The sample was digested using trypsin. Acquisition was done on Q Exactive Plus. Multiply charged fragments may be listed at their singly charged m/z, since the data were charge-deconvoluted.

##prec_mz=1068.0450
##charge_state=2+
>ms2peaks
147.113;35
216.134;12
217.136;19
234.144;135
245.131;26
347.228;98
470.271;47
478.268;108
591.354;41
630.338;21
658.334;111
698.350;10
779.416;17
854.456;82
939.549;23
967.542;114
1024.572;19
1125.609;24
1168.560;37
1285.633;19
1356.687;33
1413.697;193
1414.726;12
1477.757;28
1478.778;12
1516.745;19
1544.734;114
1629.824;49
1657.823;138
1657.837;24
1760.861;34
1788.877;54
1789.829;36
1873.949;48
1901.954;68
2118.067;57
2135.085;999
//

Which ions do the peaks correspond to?
147.11 → y1
234.14 → y2
347.23 → y3
478.27 → y4
591.35 → y5
779.42 → y7
1168.56 → y11
1477.76 → y14
470.27 → b4
658.33 → b6
854.46 → b8
967.54 → b9
1024.57 → b10
1125.61 → b11
1285.63 → b12
1356.69 → b13
1413.70 → b14
1544.73 → b15
1657.82 → b16
1788.88 → b17
1901.95 → b18
216.13 → y2-H2O
698.35 → b14-H2O^2+
630.34 → a6
939.55 → a9
1516.75 → a15
1629.82 → a16
1760.86 → a17
1873.95 → a18
2135.09 → p
217.14 → internal MI-CO
245.13 → internal MI

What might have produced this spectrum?
RIAEGMPVLGTC(cam)AGMIMLSK, confident, 99%

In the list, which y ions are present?
y1, y2, y3, y4, y5, y7, y11 and y14.

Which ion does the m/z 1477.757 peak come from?
Ion y14 is the peak at m/z 1477.757: the last 14 residues (PVLGTCAGMIMLSK), charge 1+.